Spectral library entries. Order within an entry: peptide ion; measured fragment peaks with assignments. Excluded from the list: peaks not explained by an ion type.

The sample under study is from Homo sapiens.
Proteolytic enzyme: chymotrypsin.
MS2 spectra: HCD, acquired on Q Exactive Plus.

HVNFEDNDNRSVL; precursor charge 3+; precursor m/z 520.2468
<peaks>
102.055: 69 = imm(E)
110.072: 100 = imm(H)
120.081: 85 = imm(F)
132.102: 95 = y1
209.140: 53 = a2
237.135: 72 = b2
333.165: 29 = b3-H2O
351.177: 28 = b3
470.250: 13 = a4
498.245: 57 = b4
588.347: 29 = y5
621.265: 17 = b10++
627.286: 16 = b5
655.780: 20 = b11-H2O++
656.273: 20 = b11-NH3++
664.782: 22 = b11++
703.371: 22 = y6
742.319: 15 = b6
817.401: 20 = y7
932.431: 13 = y8
</peaks>
Confidence: 0.99